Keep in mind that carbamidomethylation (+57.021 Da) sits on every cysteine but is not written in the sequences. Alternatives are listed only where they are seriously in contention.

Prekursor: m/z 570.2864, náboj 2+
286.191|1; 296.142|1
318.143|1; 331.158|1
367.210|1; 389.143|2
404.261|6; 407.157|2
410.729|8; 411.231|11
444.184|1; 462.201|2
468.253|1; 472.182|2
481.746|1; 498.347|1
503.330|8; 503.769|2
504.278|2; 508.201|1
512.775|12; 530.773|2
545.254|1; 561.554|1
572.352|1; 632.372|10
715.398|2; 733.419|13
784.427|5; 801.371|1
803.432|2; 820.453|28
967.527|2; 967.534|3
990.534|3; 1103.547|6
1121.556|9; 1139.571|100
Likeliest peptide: DGFSTEVTKR
Probability: 99%
Modified residues: none
Molecular formula: C48H78N14O18
Mass error: -3.2 ppm
Cleavages seen: 7 of 9
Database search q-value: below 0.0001
Neutral mass: 1138.558 Da
Order taken from the database: T8-R10
Explained peaks: 367.210 is y6++ | 389.143 is b4-H2O+ | 404.261 is y3+ | 407.157 is b4+ | 410.729 is y7++ | 503.330 is y4+ | 503.769 is y9-H2O++ | 508.201 is b5+ | 512.775 is y9++ | 632.372 is y5+ | 733.419 is y6+ | 803.432 is y7-NH3+ | 820.453 is y7+ | 967.527 is y8+ | 1139.571 is parent+

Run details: Material from Caulobacter vibrioides NA1000 was analysed. Conditions of this sample: strain: NA1000; medium: PYE. The peptides result from digestion with trypsin. Spectrometer: timsTOF Pro.